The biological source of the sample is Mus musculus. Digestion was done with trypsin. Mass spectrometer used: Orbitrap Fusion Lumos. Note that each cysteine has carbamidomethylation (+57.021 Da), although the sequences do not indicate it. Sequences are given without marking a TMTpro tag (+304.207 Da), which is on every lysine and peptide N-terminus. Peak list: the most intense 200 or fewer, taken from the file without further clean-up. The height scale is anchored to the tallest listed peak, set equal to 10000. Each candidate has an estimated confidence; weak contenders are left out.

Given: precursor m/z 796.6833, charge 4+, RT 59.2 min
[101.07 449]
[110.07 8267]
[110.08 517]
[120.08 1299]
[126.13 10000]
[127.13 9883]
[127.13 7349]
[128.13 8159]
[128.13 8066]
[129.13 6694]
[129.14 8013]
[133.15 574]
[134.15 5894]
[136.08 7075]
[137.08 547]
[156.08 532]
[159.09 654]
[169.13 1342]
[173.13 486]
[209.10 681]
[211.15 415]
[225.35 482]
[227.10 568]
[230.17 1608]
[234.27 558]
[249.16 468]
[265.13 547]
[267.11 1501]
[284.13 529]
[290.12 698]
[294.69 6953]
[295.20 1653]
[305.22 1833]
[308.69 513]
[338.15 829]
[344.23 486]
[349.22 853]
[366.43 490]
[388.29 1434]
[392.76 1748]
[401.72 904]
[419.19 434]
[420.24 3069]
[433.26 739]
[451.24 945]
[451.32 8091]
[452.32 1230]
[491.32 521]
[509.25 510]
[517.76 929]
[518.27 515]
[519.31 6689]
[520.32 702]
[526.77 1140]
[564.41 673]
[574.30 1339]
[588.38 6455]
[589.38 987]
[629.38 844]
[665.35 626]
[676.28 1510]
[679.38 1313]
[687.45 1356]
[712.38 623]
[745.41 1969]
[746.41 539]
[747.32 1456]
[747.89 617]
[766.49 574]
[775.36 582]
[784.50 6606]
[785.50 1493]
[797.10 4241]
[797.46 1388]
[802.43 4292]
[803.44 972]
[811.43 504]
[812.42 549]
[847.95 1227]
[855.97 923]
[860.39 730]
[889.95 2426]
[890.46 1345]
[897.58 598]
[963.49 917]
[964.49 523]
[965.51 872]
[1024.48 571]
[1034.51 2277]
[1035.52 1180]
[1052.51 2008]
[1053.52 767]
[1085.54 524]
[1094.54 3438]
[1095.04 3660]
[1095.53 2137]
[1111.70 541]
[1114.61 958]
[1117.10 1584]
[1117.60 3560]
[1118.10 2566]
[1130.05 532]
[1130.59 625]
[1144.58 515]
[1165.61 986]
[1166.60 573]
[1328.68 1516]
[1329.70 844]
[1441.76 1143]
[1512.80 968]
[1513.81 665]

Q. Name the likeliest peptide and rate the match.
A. DVPEGYSLYLAHEFFDVLPVHK
Estimated confidence: very strong

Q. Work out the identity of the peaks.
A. 126.13 [tag reporter]; 127.13 [tag reporter]; 110.07 [imm. H]; 128.13 [tag reporter]; 451.32 [y1]; 128.13 [tag reporter]; 129.14 [tag reporter]; 127.13 [tag reporter]; 136.08 [imm. Y]; 294.69 [y2++]; 129.13 [tag reporter]; 519.31 [b2]; 784.50 [y4]; 588.38 [y2]; 134.15 [tag reporter]; 802.43 [b5]; 1095.04 [b16++ isotope]; 1094.54 [b16++]; 420.24 [b1]; 889.95 [b13++]; 1034.51 [b7-H2O]; 1052.51 [b7]; 745.41 [b4]; 305.22 [intact tag]; 392.76 [y4++]; 295.20 [y2++ isotope]; 1328.68 [b9]; 267.11 [HE internal]; 785.50 [y4 isotope]; 687.45 [y3]; 120.08 [imm. F]; 452.32 [y1 isotope]; 1035.52 [b7-H2O isotope]; 1441.76 [b10]; 589.38 [y2 isotope]; 1165.61 [b8]; 803.44 [b5 isotope]; 1512.80 [b11]; 963.49 [b14++]; 965.51 [b6]; 338.15 [AHE internal]; 1053.52 [b7 isotope]; 520.32 [b2 isotope]; 209.10 [AH internal]; 1513.81 [b11 isotope]; 897.58 [y5]; 766.49 [y4-H2O]; 133.15 [tag reporter]; 227.10 [PE internal]; 137.08 [imm. Y isotope]; 1111.70 [y7]; 746.41 [b4 isotope]; 284.13 [PEG internal]; 1085.54 [b16-H2O++]; 491.32 [a2]; 344.23 [y3++]; 211.15 [LP internal]